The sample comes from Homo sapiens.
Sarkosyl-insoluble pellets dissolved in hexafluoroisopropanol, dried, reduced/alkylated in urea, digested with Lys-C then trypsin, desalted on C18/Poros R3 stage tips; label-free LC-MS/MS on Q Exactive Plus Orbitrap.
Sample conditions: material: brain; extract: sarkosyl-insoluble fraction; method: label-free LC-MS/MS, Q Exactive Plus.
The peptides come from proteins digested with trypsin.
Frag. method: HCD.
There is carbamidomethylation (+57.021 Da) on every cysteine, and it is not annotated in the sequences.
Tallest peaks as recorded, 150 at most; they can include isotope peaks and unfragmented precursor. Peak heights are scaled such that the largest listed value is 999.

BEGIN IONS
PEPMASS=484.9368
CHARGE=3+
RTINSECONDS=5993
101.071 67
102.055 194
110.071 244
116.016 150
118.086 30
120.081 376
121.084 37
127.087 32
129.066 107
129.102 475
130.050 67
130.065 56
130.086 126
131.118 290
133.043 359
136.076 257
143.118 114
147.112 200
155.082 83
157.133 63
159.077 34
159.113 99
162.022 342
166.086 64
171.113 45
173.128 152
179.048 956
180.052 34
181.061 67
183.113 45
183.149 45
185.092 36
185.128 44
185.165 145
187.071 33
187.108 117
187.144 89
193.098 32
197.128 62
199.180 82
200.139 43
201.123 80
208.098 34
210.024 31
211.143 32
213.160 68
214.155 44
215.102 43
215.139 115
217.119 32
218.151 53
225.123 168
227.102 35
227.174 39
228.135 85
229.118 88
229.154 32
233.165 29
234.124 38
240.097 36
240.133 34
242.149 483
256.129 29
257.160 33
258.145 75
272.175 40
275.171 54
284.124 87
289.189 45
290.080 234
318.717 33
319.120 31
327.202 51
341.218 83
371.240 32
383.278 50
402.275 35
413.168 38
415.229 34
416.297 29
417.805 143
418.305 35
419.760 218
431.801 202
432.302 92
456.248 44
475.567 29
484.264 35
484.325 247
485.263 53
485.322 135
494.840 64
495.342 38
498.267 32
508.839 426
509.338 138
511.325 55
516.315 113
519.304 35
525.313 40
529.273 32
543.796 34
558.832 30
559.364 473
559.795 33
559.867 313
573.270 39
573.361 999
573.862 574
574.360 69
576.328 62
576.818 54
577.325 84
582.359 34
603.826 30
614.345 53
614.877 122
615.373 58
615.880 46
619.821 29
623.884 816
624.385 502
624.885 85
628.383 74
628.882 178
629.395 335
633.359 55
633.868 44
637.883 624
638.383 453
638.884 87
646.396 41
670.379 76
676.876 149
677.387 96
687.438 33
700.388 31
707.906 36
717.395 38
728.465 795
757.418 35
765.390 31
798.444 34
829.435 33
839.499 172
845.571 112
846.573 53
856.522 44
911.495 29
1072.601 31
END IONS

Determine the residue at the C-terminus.
Cysteine (C)

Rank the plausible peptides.
LLRPRLLPGEEC (99%)

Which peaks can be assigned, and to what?
Imm-E = 102.055, Imm-C(cam) = 133.043, y1+ = 179.048, y1+ iso1 = 180.052, a2+ = 199.180, b2+ = 227.174, internal PGE = 284.124, y2-H2O+ = 290.080, b5++ = 318.717, b3+ = 383.278, internal PGEE = 413.168, b7++ = 431.801, b7++ iso1 = 432.302, b9++ = 508.839, b9++ iso1 = 509.338, b10++ = 573.361, b10++ iso1 = 573.862, b10++ iso2 = 574.360, b11-H2O++ = 628.882, b11++ = 637.883, b11++ iso1 = 638.383, b11++ iso2 = 638.884, b7-NH3+ = 845.571, b7-NH3+ iso1 = 846.573

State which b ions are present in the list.
b2, b3, b5, b7, b9, b10 and b11.

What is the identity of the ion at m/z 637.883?
For m/z 637.883, the assignment is b11++: the first 11 residues (LLRPRLLPGEE), charge 2+.

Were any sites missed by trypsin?
1 missed: after R5.

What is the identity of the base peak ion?
The ion b10++ accounts for m/z 573.361: the first 10 residues (LLRPRLLPGE), charge 2+.